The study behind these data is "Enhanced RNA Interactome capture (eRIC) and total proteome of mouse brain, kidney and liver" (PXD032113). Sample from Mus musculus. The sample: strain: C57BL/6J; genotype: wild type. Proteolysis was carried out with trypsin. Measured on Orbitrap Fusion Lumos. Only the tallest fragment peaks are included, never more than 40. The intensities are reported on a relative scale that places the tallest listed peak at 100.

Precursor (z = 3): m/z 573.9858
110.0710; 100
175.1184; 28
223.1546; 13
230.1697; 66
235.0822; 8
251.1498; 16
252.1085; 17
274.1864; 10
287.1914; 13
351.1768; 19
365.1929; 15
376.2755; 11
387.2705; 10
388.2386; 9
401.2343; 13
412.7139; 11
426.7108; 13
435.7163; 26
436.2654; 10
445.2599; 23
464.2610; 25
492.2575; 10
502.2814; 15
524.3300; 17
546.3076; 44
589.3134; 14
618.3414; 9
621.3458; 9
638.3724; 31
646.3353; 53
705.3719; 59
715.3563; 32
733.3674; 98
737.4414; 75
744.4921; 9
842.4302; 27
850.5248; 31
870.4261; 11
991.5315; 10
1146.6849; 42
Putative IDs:
* [TMT6plex]-GNTSGSHIVNHLVR 99%
Modifications: a TMT 6/10/11-plex tag on the N-terminus; Molecular formula: C70[13C]4H123N24[15N]O22; Precursor mass error: -1.4 ppm; Matched intensity: 83%; Bonds covered: 13 of 13; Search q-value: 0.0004; From protein: Regulator of nonsense transcripts 1 (Upf1, Q9EPU0); Species: Mus musculus; Order not shown by the fragments: none
Assigned peaks: [(110.0710, "immonium H"), (175.1184, "y1"), (223.1546, "internal HI-CO"), (230.1697, "cleaved tag"), (251.1498, "internal HI"), (252.1085, "internal NH"), (274.1864, "y2"), (287.1914, "b1"), (351.1768, "internal VNH"), (365.1929, "internal NHL"), (387.2705, "y3"), (401.2343, "b2"), (426.7108, "b7-H2O^2"), (435.7163, "b7^2"), (464.2610, "internal HIVN"), (492.2575, "b8^2"), (502.2814, "b3"), (524.3300, "y4"), (589.3134, "b4"), (618.3414, "a5"), (621.3458, "y5-NH3"), (638.3724, "y5"), (646.3353, "b5"), (705.3719, "a6"), (715.3563, "b6-H2O"), (733.3674, "b6"), (737.4414, "y6"), (842.4302, "a7"), (850.5248, "y7"), (870.4261, "b7")]